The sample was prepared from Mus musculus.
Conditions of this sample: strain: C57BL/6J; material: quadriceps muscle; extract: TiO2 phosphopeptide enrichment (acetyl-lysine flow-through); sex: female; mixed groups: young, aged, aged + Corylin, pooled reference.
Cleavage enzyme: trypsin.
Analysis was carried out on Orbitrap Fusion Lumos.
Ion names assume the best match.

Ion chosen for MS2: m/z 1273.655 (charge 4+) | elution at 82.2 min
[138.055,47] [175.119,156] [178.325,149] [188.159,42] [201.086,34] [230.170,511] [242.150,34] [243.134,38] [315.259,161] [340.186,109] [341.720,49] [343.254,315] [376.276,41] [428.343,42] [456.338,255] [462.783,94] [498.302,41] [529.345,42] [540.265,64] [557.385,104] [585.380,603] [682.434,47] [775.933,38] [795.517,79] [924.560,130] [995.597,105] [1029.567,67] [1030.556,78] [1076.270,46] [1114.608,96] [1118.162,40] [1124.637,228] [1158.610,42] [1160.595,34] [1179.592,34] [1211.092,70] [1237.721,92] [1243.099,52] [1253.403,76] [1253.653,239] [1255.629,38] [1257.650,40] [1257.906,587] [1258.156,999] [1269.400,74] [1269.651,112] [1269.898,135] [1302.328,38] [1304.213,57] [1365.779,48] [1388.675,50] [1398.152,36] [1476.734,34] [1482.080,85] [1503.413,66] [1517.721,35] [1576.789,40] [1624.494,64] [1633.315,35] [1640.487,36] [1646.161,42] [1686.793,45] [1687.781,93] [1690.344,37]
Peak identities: b3 = 585.380, whole tag = 230.170, b1 = 343.254, b2 = 456.338, b8 = 1124.637, a1 = 315.259, y1 = 175.119, precursor-NH3++++ 13C2 = 1269.898, b6 = 924.560, precursor-NH3++++ 13C = 1269.651, int LEP = 340.186, b7 = 995.597, a3 = 557.385, y15-CH4SO = 1687.781, b9 = 1237.721, b5 = 795.517, precursor-NH3++++ = 1269.400, y19-CH4SO++ = 1211.092, y9 = 1029.567, int PLEAE = 540.265, b19++ = 1304.213, y19++ = 1243.099, y12 = 1388.675, b10 = 1365.779, b4 = 682.434, y10 = 1158.610, y4 = 529.345, a2 = 428.343, precursor-CH4SO++++ = 1257.650, y11-H2O = 1255.629
Assignment: [TMT6plex]-LLEPLEAEIQQGVNLK[TMT6plex]EEDFNK[TMT6plex]DM[Oxidation]SEDN[Deamidated]EGTVNELLQR
Conf.: 0.65
Lower-ranked matches: [TMT6plex]-LLEPLEAEIQQGVNLK[TMT6plex]EEDFNK[TMT6plex]DM[Oxidation]SEDNEGTVNELLQR picked at isotope +1 [0.10]; [TMT6plex]-LLEPLEAEIQQGVNLK[TMT6plex]EEDFN[Deamidated]K[TMT6plex]DM[Oxidation]SEDNEGTVNELLQR [0.05]
From protein: Dystrophin (Dmd, P11531)